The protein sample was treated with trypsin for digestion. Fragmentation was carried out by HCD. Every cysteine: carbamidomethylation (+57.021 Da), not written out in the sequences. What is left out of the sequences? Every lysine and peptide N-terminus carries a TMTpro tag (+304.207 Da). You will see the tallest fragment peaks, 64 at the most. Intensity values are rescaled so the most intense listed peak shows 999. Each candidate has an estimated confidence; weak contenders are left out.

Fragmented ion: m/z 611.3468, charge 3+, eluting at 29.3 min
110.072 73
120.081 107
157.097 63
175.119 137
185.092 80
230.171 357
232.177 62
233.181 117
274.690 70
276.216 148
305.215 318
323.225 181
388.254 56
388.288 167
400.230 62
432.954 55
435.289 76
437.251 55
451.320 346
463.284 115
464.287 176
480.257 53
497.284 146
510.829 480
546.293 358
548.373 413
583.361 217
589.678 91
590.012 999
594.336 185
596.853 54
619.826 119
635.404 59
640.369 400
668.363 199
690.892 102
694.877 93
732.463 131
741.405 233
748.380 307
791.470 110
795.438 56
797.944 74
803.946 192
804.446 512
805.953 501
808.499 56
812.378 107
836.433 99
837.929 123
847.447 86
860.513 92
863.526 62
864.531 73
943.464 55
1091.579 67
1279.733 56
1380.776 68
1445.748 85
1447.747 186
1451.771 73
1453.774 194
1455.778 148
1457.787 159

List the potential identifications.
{"M[+15.9949]TSGDVLSNRK": "secure, 99%"}

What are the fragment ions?
- 590.012: precursor-CH4SO³⁺
- 510.829: y6²⁺
- 640.369: y9²⁺
- 451.320: y1
- 305.215: tag ion
- 748.380: b5-CH4SO
- 791.470: y4-NH3
- 812.378: b5
- 690.892: y10²⁺
- 847.447: b6-CH4SO
- 1380.776: y10
- 808.499: y4
- 1279.733: y9
- 596.853: y8²⁺

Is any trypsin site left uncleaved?
Missed cleavages: 1; C-terminal to R10.